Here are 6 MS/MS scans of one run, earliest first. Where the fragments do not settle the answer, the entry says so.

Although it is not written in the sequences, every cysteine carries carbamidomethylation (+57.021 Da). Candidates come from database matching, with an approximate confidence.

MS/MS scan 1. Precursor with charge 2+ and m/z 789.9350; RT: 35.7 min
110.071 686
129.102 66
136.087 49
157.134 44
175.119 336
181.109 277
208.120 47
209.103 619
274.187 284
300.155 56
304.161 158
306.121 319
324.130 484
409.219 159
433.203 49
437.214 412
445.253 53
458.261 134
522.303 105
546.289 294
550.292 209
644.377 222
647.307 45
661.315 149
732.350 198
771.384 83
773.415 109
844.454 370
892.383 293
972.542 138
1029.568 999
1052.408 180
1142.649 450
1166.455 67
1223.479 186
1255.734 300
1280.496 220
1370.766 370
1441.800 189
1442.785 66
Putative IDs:
  HAE[+14.0157]AIAKAEIQEVR: highly likely
Formula: C68H115N21O22 | Explained intensity: 39%
Peak annotations: Imm-H at 110.071, y1 at 175.119, a2 at 181.109, b2 at 209.103, y2 at 274.187, y9^2 at 522.303, y5 at 644.377, y6 at 773.415, y7 at 844.454, y8 at 972.542, y12 at 1370.766, y13 at 1441.800

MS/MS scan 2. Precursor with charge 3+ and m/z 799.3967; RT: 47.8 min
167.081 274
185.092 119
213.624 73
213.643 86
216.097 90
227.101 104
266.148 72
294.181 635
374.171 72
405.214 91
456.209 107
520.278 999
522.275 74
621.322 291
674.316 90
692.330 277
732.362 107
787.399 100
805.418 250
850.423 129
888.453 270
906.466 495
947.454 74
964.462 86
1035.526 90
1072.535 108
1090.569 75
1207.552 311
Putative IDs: no peptide assigned

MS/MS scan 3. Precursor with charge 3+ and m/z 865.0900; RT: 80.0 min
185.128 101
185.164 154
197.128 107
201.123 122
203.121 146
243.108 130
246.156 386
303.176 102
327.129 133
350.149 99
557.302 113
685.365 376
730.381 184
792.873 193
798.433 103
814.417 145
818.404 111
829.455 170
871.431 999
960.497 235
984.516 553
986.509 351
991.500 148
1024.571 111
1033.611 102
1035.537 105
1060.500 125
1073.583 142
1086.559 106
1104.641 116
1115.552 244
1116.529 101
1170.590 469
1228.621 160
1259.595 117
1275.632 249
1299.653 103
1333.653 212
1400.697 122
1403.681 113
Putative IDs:
  KFPNDSLSGNAQYWLGETYFVR picked at isotope +1: highly likely
Formula: C120H170N30O35 | Explained intensity: 41%
Peak annotations: GNA internal at 243.108, PND internal at 327.129, y5 at 685.365, y6 at 814.417, y7 at 871.431, y8 at 984.516, b10 at 1060.500, y9 at 1170.590, b12 at 1259.595, y10 at 1333.653

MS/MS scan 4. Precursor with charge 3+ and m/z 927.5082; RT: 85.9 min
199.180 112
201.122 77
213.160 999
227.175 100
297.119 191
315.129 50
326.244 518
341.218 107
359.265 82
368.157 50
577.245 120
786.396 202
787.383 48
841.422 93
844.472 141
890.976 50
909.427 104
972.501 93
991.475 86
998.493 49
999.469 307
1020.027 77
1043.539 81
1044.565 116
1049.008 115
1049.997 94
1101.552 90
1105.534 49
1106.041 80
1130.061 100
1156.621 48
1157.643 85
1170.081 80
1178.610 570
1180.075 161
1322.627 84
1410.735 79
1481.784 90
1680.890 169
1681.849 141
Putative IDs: not identified

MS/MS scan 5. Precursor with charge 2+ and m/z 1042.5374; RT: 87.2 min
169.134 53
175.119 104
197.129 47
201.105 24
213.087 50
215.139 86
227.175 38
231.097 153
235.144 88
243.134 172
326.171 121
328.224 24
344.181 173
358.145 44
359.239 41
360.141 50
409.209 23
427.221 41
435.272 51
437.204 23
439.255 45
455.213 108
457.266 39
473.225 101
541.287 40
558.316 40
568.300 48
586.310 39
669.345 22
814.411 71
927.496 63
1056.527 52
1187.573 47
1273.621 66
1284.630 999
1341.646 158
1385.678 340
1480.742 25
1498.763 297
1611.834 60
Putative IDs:
  LETEILTPMEISYE[+14.0157]FVR: less likely
Peak annotations: y1 at 175.119, ET-18 internal at 213.087, a2 at 215.139, IL internal at 227.175, ET internal at 231.097, b2 at 243.134, b3-18 at 326.171, ILT internal at 328.224, b3 at 344.181, PME internal at 358.145, ETE internal at 360.141, b4-18 at 455.213, TEIL internal at 457.266, b4 at 473.225, a5 at 558.316, b5-18 at 568.300, b5 at 586.310, y6 at 814.411, y7 at 927.496, y8 at 1056.527, y9 at 1187.573, y10 at 1284.630, y11 at 1385.678, y12-18 at 1480.742, y12 at 1498.763, y13 at 1611.834

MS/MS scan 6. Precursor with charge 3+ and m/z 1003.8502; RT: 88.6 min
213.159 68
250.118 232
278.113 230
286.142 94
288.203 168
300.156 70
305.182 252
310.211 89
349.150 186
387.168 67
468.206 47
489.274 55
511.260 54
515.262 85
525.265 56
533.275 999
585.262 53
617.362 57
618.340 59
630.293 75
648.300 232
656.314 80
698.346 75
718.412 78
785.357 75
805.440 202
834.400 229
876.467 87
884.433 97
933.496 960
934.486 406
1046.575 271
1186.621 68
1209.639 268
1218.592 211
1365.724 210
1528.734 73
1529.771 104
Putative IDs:
  AEVAEGVEVGEGSVLSMGVYLGASTTIIDR: highly likely
Formula: C129H213N33O47S | Explained intensity: 40%
Peak annotations: b3 at 300.156, y5 at 617.362, b7 at 656.314, y6 at 718.412, b8 at 785.357, y7 at 805.440, y8 at 876.467, b9 at 884.433, y9 at 933.496, y10 at 1046.575, y11 at 1209.639, y24-17^2 at 1218.592, y13 at 1365.724

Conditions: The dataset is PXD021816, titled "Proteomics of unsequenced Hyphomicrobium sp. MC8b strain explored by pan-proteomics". Source organism: Hyphomicrobium sp. MC8b. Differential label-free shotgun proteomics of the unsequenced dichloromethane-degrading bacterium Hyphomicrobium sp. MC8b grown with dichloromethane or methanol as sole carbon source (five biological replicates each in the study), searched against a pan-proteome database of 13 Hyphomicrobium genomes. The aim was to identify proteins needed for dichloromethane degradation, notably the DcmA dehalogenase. Sample conditions: strain: MC8b; material: cells; medium: mineral minimal medium; time: exponential phase; genome: PRJEB40967. Protease for the digest: trypsin. These spectra were measured on Q Exactive HF.